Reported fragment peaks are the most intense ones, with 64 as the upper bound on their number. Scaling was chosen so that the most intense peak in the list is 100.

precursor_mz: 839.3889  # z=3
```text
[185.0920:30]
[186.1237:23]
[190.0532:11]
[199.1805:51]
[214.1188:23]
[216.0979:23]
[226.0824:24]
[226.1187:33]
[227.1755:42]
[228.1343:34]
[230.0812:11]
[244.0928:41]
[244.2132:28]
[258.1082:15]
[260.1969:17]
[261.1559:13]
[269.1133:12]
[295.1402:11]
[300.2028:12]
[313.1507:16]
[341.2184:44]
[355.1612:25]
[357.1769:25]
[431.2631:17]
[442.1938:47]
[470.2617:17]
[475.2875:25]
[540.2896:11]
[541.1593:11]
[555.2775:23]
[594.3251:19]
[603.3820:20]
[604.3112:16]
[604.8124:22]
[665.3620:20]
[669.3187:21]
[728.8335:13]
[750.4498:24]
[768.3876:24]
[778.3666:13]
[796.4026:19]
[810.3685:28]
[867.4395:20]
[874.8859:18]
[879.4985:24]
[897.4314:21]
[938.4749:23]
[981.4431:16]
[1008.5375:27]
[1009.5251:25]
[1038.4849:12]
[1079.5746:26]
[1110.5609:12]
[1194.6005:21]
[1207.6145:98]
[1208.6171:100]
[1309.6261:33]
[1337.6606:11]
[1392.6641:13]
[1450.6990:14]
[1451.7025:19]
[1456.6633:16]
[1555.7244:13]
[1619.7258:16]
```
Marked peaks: 260.1969 [y2]; 475.2875 [y4]; 603.3820 [y5]; 750.4498 [y6]; 879.4985 [y7]; 1008.5375 [y8]; 1079.5746 [y9]; 540.2896 [y9^2]; 1194.6005 [y10]; 1309.6261 [y11]; 1456.6633 [y12]; 728.8335 [y12^2]; 1619.7258 [y13]; 810.3685 [y13^2]; 874.8859 [y14^2]; 981.4431 [y16^2]; 185.0920 [b2]; 313.1507 [b3]; 442.1938 [b4]; 555.2775 [b5]; 669.3187 [b6]; 768.3876 [b7]; 897.4314 [b8]; 1392.6641 [y12-CH4SO]; 1555.7244 [y13-CH4SO]; 778.3666 [y13-CH4SO^2]; 295.1402 [b3-H2O]; 355.1612 [internal PQE]; 357.1769 [internal ELN]; 541.1593 [internal YM[Oxidation]DD]
Top candidate: SPQELNVEYM[Oxidation]DDAEEFKNTIK
Confidence: 0.99
Alternatives: -
Molecular formula: C108H166N26O41S | Monoisotopic mass: 2515.1425 Da | Intensity explained: 41% | Bonds covered: 17 of 20 | Protein: Myosin heavy chain (EHI_110180, C4LU72) | Location: 331-351 | Protein's organism: Entamoeba histolytica | Measured neutral mass: 2515.145 Da | Residues the ladder does not order: S1-P2, N18-T19, I20-K21
Another precursor seems to contribute: ILNEPTAAAMAYGLNK, 2+, precursor 838.94. Ions: 227.1755 [b2]; 261.1559 [y2]; 341.2184 [b3]; 431.2631 [y4]; 470.2617 [b4]; 594.3251 [y5]; 665.3620 [y6]; 796.4026 [y7]; 867.4395 [y8]; 938.4749 [y9]; 1110.5609 [y11]; 1207.6145 [y12]; 1450.6990 [y14]

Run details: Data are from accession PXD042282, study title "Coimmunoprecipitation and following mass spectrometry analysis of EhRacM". The sample derives from Entamoeba histolytica HM-1:IMSS. Protein cleavage by trypsin. The data come from Orbitrap Fusion Lumos.